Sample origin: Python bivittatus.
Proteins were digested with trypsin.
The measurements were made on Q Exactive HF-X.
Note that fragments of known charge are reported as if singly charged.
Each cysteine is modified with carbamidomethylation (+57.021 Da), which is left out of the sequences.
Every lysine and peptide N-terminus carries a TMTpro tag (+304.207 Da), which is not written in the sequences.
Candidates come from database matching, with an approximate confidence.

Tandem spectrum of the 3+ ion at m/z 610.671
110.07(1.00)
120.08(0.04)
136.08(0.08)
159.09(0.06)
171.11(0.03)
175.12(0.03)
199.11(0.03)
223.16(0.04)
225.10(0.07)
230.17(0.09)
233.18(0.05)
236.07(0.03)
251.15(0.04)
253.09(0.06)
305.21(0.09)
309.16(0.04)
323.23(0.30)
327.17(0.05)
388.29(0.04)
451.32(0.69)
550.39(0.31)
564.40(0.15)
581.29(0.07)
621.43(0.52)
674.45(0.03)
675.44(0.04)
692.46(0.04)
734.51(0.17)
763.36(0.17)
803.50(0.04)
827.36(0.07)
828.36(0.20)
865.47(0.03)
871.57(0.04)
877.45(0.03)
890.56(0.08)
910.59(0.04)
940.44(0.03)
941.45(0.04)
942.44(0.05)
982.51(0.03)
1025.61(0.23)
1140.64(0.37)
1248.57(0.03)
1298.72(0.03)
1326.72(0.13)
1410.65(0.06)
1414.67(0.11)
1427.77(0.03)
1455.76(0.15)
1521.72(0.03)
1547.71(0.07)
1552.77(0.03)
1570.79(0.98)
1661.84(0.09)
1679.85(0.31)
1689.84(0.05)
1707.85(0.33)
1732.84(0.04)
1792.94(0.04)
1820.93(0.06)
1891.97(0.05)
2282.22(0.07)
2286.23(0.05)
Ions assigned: y1 at 451.32; y2 at 564.40; y3 at 692.46; y5 at 890.56; b2 at 581.29; b4 at 827.36; b5 at 940.44; y3-H2O at 674.45; y3-NH3 at 675.44; b4-CH4SO at 763.36; cleaved tag at 305.21
What it could be:
1. M(+15.99)EMDIPTQIK [fairly high, 90%]
PTMs: oxidation on M1
Calculated monoisotopic mass: 1828.9924 Da
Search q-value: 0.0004
Protein match: Titin (TTN, A0A9F5I8Y1)
Location: 786-795
Species: Python bivittatus
Neutral mass: 1828.991 Da
Order taken from the database: M1-E2, M3-D4, P6-T7